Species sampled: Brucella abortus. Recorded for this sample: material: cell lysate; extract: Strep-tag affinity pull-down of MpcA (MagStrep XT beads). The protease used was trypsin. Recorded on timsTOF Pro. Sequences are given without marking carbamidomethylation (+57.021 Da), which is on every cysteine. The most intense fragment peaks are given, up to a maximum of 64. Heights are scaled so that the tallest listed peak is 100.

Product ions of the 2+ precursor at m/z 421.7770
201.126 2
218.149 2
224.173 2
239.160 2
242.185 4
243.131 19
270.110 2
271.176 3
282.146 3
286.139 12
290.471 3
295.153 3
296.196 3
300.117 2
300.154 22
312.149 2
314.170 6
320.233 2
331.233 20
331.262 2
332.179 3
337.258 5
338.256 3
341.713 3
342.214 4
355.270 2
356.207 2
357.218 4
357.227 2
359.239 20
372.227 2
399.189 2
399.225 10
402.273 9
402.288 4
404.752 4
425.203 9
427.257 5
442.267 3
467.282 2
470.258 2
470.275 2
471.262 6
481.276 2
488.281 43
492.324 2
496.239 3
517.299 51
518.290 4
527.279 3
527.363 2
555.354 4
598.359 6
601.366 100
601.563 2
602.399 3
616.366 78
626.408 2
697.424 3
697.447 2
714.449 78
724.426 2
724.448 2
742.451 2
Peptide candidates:
  KLIEALR (0.99)
PTMs: none | Elemental formula: C38H71N11O10 | Theoretical neutral mass: 841.5385 Da | Error: +1.1 ppm | Intensity explained: 49% | From protein: Bifunctional protein PutA (BruAb2_0509, Q578K6)
Annotation: 359.239 [y3], 488.281 [y4], 601.366 [y5], 714.449 [y6], 242.185 [b2], 355.270 [b3], 555.354 [b5], 271.176 [y2-NH3], 342.214 [y3-NH3], 470.275 [y4-H2O], 697.424 [y6-NH3], 224.173 [b2-H2O], 337.258 [b3-H2O], 467.282 [b4-NH3], 243.131 [IE internal], 314.170 [IEA internal], 427.257 [LIEA internal]
Probably co-isolated: EVVDALAK (2+, m/z 422.74): 218.149 [y2], 331.233 [y3], 402.273 [y4], 517.299 [y5], 616.366 [y6]